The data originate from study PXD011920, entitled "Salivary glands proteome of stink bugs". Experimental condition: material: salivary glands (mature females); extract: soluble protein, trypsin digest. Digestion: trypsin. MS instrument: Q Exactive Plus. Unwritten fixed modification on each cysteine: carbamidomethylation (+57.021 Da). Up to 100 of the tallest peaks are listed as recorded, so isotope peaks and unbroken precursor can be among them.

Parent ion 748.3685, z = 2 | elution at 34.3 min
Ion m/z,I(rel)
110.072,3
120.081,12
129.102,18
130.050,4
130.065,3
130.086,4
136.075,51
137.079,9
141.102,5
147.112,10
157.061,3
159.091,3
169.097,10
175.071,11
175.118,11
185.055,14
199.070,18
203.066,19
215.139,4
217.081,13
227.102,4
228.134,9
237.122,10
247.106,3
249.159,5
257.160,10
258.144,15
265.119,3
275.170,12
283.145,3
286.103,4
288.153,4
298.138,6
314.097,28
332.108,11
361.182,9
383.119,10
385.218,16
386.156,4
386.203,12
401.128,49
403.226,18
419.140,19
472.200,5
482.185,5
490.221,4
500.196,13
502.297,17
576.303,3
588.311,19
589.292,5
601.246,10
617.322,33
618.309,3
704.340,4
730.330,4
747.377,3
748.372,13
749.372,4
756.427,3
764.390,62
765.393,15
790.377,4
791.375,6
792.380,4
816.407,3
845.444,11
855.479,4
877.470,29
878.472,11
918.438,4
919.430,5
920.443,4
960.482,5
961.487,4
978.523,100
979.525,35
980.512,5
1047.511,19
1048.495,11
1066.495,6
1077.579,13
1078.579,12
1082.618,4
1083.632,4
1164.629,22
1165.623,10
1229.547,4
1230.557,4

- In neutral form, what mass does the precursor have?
  M = (m/z − 1.00728) × 2 = 1494.722 Da.

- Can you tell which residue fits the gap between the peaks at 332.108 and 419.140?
  They sit 87.032 apart, and that matches serine (S) (residue mass 87.032).

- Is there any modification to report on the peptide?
  No, there is none to report.

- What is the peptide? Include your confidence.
  DSESVTLFDVQQK
Probability: 99%
Other contenders: none

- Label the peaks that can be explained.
  immonium F 120.081, y1-H2O 129.102, y1-NH3 130.086, y1 147.112, a2 175.071, b2-H2O 185.055, SE-H2O internal 199.070, b2 203.066, TL internal 215.139, SE internal 217.081, VQ internal 228.134, y2-H2O 257.160, y2-NH3 258.144, y2 275.170, SVT internal 288.153, b3-H2O 314.097, b3 332.108, y3-H2O 385.218, y3-NH3 386.203, b4-H2O 401.128, y3 403.226, b4 419.140, b5-H2O 500.196, y4 502.297, b6-H2O 601.246, y5 617.322, y6 764.390, y6 isotope 765.393, y7 877.470, y7 isotope 878.472, y8 978.523, y8 isotope 979.525, y10 1164.629, y10 isotope 1165.623

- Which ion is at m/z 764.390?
  For m/z 764.390, the assignment is y6: the last 6 residues (FDVQQK), charge 1+.